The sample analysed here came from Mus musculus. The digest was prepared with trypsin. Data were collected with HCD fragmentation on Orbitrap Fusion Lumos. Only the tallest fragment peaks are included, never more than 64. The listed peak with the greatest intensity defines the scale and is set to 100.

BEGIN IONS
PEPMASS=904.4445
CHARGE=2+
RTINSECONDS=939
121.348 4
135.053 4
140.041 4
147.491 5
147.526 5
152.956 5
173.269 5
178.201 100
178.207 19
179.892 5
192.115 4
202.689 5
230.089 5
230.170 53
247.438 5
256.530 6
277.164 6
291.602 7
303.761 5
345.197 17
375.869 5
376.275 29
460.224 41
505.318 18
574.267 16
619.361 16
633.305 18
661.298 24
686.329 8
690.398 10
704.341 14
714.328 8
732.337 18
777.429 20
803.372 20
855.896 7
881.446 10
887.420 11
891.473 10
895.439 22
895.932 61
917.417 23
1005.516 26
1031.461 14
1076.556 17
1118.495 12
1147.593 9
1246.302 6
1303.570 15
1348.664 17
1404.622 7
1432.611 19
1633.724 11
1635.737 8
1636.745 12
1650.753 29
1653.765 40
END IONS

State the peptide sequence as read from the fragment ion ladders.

Precursor (2+) at m/z 904.4445: neutral mass 1806.874 Da.

Stepping through the y ions from the C-terminus, beginning from water plus a proton (19.018):
y1 376.275: +357.257 = K(+229.16)
y2 505.318: +129.043 = E
y3 619.361: +114.043 = N
y4 690.398: +71.037 = A
y5 777.429: +87.031 = S
y6 891.473: +114.044 = N
y7 1005.516: +114.043 = N
y8 1076.556: +71.040 = A
y9 1147.593: +71.037 = A
y11 1348.664: +201.071 = a gap, perhaps N + S
Last y ion to whole peptide (MH+): 459.22 = maybe D + D, after taking off the terminal +229.16

Reading from the N-terminal end, the b series starts at a proton (1.007):
b1 345.197: +344.190 = D with the terminal +229.16
b2 460.224: +115.027 = D
b3 574.267: +114.043 = N
b4 661.298: +87.031 = S
b5 732.337: +71.039 = A
b6 803.372: +71.035 = A
b7 917.417: +114.045 = N
b8 1031.461: +114.044 = N
b9 1118.495: +87.034 = S
b11 1303.570: +185.075 = a gap, perhaps A + N, or G + Q
b12 1432.611: +129.041 = E
From the end of the b ladder to the whole peptide (MH+, less water): 357.26 = K(+229.16)

It matches [+229.1629]-DDNSAANNSANEK[+229.1629], which is 1806.875 Da by calculation.

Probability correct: 99%
Peaks accounted for: [(230.170, "cleaved tag"), (345.197, "b1"), (376.275, "y1"), (460.224, "b2"), (505.318, "y2"), (574.267, "b3"), (619.361, "y3"), (633.305, "a4"), (661.298, "b4"), (690.398, "y4"), (704.341, "a5"), (714.328, "b5-H2O"), (732.337, "b5"), (777.429, "y5"), (803.372, "b6"), (891.473, "y6"), (895.439, "parent-H2O²⁺"), (895.932, "parent-NH3²⁺"), (917.417, "b7"), (1005.516, "y7"), (1031.461, "b8"), (1076.556, "y8"), (1118.495, "b9"), (1147.593, "y9"), (1303.570, "b11"), (1348.664, "y11"), (1404.622, "a12"), (1432.611, "b12")]